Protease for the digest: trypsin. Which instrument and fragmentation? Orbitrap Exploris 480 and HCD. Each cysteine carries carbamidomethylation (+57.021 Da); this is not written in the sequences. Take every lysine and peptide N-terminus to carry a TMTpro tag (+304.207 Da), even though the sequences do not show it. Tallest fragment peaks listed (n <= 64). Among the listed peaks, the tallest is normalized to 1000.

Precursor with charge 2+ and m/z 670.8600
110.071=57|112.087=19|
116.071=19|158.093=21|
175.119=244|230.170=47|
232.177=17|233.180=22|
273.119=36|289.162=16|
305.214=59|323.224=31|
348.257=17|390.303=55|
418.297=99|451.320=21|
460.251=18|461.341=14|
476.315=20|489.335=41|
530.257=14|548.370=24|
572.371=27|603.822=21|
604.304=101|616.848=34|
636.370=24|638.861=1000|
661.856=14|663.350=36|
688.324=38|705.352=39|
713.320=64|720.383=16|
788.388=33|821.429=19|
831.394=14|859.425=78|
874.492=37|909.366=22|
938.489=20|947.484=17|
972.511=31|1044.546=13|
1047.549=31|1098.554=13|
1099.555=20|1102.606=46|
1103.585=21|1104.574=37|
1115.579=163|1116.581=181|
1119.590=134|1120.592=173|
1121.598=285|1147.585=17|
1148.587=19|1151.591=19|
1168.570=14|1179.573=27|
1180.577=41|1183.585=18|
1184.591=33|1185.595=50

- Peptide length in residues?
  The peptide has 10 residues.

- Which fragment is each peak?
  y1 (175.119) | y4 (460.251) | y6 (604.304) | y7 (705.352) | b1 (418.297) | b2 (489.335) | b3 (636.370) | b7 (938.489) | y1-NH3 (158.093) | y2-NH3 (273.119) | y5-NH3 (530.257) | y7-NH3 (688.324) | y8-CH4SO (788.388) | y9-CH4SO (859.425) | b3-CH4SO (572.371) | b7-CH4SO (874.492) | b9-CH4SO (1102.606) | b9-H2O (1148.587) | a1 (390.303) | a2 (461.341) | p-CH4SO++ (638.861) | p-H2O++ (661.856) | R-NH3 immonium (112.087) | whole tag (305.214)

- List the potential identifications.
  LAM(ox)TGSGIDR 99%

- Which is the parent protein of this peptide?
  Carnitine O-palmitoyltransferase 1, liver isoform (CPT1A, P50416), residues 646 to 655.

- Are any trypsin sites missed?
  None.

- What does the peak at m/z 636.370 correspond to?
  At m/z 636.370 the ion is b3, which denotes the first 3 residues (LAM), charge 1+.

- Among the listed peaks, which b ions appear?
  b1, b2, b3 and b7.